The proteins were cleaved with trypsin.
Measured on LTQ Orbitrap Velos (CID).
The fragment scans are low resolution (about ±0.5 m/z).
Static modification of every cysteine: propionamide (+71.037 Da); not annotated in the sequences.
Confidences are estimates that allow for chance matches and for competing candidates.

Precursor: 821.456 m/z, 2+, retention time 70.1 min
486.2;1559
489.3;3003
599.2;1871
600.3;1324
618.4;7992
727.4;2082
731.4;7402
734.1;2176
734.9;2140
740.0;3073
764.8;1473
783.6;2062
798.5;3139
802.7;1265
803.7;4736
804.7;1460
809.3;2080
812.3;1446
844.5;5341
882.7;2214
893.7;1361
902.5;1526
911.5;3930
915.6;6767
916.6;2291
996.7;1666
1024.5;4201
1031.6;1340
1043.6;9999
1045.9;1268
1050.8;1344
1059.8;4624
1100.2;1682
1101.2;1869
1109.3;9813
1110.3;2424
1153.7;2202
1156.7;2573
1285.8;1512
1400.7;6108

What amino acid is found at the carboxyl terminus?
K, that is, lysine.

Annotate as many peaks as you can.
489.3 -> y4; 618.4 -> y5; 731.4 -> y6; 844.5 -> y7; 915.6 -> y8; 1043.6 -> y9; 1156.7 -> y10; 1285.8 -> y11; 1400.7 -> y12; 486.2 -> b4; 599.2 -> b5; 727.4 -> b6; 798.5 -> b7; 911.5 -> b8; 1024.5 -> b9; 1153.7 -> b10; 812.3 -> p-18(2+); 916.6 -> y8 iso1

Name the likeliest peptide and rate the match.
IQDEIQALIETQLK
P(correct): 99%

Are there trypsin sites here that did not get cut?
No missed sites.